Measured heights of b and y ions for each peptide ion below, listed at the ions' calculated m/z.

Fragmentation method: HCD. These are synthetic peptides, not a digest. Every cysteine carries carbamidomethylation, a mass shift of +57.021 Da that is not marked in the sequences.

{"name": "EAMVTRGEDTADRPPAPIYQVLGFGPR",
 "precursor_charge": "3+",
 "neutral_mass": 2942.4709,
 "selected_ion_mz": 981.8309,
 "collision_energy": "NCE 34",
 "peakList": [[175.119,120,"y1"],[201.087,240,"b2"],[272.172,53,"y2"],[329.193,64,"y3"],[332.127,227,"b3"],[431.196,36,"b4"],[533.283,66,"y5"],[623.851,69,"y11 2+"],[646.367,74,"y6"],[688.345,103,"b6"],[716.828,790,"b13 2+"],[745.436,71,"y7"],[756.422,357,"y14 2+"],[834.473,799,"y15 2+"],[849.399,137,"b16 2+"],[873.494,72,"y8"],[874.409,92,"b8"],[891.986,31,"y16 2+"],[927.505,70,"y17 2+"],[954.468,103,"b18 2+"],[978.029,999,"y18 2+"],[989.436,794,"b9"],[1035.542,108,"y19 2+"],[1036.557,243,"y9"],[1100.029,151,"b20 2+"],[1100.063,151,"y20 2+"],[1128.574,303,"y21 2+"],[1149.563,100,"b21 2+"],[1161.521,30,"b11"],[1206.105,48,"b22 2+"],[1234.616,119,"b23 2+"],[1246.694,325,"y11"],[1276.547,419,"b12"],[1308.150,71,"b24 2+"],[1336.661,86,"b25 2+"],[1385.187,44,"b26 2+"],[1414.784,136,"y13"],[1511.837,424,"y14"]]}

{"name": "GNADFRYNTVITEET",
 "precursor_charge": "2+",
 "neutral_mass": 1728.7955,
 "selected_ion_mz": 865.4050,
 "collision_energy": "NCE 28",
 "peakList": [[120.066,104,"y1"],[172.072,60,"b2"],[243.109,35,"b3"],[249.108,219,"y2"],[358.136,22,"b4"],[378.151,79,"y3"],[479.198,231,"y4"],[520.233,86,"b9 2+"],[569.767,140,"b10 2+"],[592.282,100,"y5"],[661.305,69,"b6"],[676.833,125,"b12 2+"],[741.355,41,"b13 2+"],[805.876,31,"b14 2+"],[824.369,50,"b7"],[938.411,86,"b8"],[1039.459,188,"b9"],[1138.528,758,"b10"],[1225.606,16,"y10"],[1251.612,999,"b11"],[1352.659,247,"b12"],[1372.674,21,"y11"],[1481.702,183,"b13"]]}

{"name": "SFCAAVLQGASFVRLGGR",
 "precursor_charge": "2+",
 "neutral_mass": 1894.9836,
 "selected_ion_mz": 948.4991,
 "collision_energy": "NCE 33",
 "peakList": [[175.119,999,"y1"],[232.140,105,"y2"],[235.108,199,"b2"],[289.162,186,"y3"],[395.138,353,"b3"],[402.246,163,"y4"],[466.175,302,"b4"],[537.213,350,"b5"],[574.320,85,"y11 2+"],[630.862,105,"y12 2+"],[636.281,180,"b6"],[657.415,96,"y6"],[680.396,165,"y13 2+"],[751.434,133,"y15 2+"],[831.449,243,"y16 2+"],[1147.633,158,"y11"],[1260.717,208,"y12"]]}

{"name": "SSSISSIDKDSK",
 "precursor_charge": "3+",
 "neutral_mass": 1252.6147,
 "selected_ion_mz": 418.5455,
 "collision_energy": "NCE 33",
 "peakList": [[147.113,231,"y1"],[175.071,568,"b2"],[234.145,892,"y2"],[239.137,17,"y4 2+"],[262.103,23,"b3"],[349.172,217,"y3"],[353.193,42,"y6 2+"],[375.187,51,"b4"],[396.709,86,"y7 2+"],[440.225,284,"y8 2+"],[477.267,285,"y4"],[496.767,74,"y9 2+"],[540.283,82,"y10 2+"],[583.799,31,"y11 2+"],[592.294,464,"y5"],[662.336,20,"b7"],[705.378,220,"y6"],[792.410,300,"y7"],[879.442,999,"y8"],[905.457,10,"b9"],[992.526,28,"y9"]]}

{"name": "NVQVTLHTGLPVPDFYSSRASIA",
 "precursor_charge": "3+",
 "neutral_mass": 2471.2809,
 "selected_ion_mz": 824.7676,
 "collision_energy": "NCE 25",
 "peakList": [[203.139,19,"y2"],[214.119,105,"b2"],[441.246,22,"b4"],[532.298,125,"b10 2+"],[580.825,228,"b11 2+"],[604.341,68,"y6"],[607.296,999,"y11 2+"],[630.359,106,"b12 2+"],[691.373,171,"y7"],[705.357,164,"y13 2+"],[854.437,182,"y8"],[950.505,35,"b9"],[1001.505,79,"y9"],[1016.529,33,"y19 2+"],[1063.589,415,"b10"],[1116.532,70,"y10"],[1130.092,145,"y21 2+"],[1135.582,37,"b21 2+"],[1213.585,586,"y11"],[1259.711,457,"b12"],[1409.706,33,"y13"]]}

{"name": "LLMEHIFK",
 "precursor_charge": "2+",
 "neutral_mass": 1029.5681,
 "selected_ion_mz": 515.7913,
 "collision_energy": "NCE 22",
 "peakList": [[147.113,52,"y1"],[227.175,393,"b2"],[294.181,71,"y2"],[358.216,17,"b3"],[402.707,160,"y6 2+"],[407.265,25,"y3"],[459.249,166,"y7 2+"],[487.258,20,"b4"],[544.324,66,"y4"],[624.317,29,"b5"],[673.367,150,"y5"],[737.401,81,"b6"],[804.407,999,"y6"],[884.470,70,"b7"],[917.491,139,"y7"]]}

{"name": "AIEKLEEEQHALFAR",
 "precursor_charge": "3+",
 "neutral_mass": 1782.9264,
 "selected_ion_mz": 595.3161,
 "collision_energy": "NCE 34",
 "peakList": [[175.119,277,"y1"],[185.128,481,"b2"],[246.156,134,"y2"],[314.171,59,"b3"],[357.706,280,"y6 2+"],[393.224,301,"y3"],[421.735,18,"y7 2+"],[442.266,18,"b4"],[486.257,82,"y8 2+"],[506.309,650,"y4"],[550.778,138,"y9 2+"],[555.350,78,"b5"],[577.346,999,"y5"],[604.301,93,"b10 2+"],[615.299,270,"y10 2+"],[639.820,25,"b11 2+"],[671.841,511,"y11 2+"],[684.393,57,"b6"],[714.405,587,"y6"],[735.889,436,"y12 2+"],[800.410,242,"y13 2+"],[813.435,45,"b7"],[842.463,229,"y7"],[942.478,70,"b8"],[971.506,167,"y8"],[1070.536,70,"b9"],[1100.548,210,"y9"],[1229.591,200,"y10"],[1342.675,129,"y11"]]}

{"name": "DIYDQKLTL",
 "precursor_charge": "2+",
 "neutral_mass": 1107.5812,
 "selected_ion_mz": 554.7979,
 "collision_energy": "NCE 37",
 "peakList": [[132.102,803,"y1"],[229.118,999,"b2"],[233.150,829,"y2"],[346.234,48,"y3"],[392.182,161,"b3"],[474.329,606,"y4"],[507.209,161,"b4"],[602.387,270,"y5"],[635.267,78,"b5"],[717.414,298,"y6"],[876.446,222,"b7"],[880.477,155,"y7"],[977.494,74,"b8"]]}

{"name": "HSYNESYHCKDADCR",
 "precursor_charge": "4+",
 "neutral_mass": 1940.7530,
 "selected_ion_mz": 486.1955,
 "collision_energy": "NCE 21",
 "peakList": [[225.098,207,"b2"],[261.110,41,"y4 2+"],[316.127,190,"b5 2+"],[318.624,46,"y5 2+"],[335.150,675,"y2"],[354.480,264,"y8 3+"],[359.643,52,"b6 2+"],[388.162,131,"b3"],[408.834,218,"y9 3+"],[437.845,607,"y10 3+"],[450.177,327,"y3"],[462.687,451,"y7 2+"],[474.523,621,"b11 3+"],[480.859,146,"y11 3+"],[498.202,242,"b12 3+"],[502.204,488,"b4"],[521.214,335,"y4"],[531.216,999,"y8 2+"],[536.544,860,"b13 3+"],[573.228,430,"y13 3+"],[602.239,820,"y14 3+"],[612.748,682,"y9 2+"],[631.247,617,"b5"],[636.241,191,"y5"],[653.767,159,"b10 2+"],[656.264,711,"y10 2+"],[718.279,197,"b6"],[720.785,237,"y11 2+"],[777.807,166,"y12 2+"],[881.342,81,"b7"]]}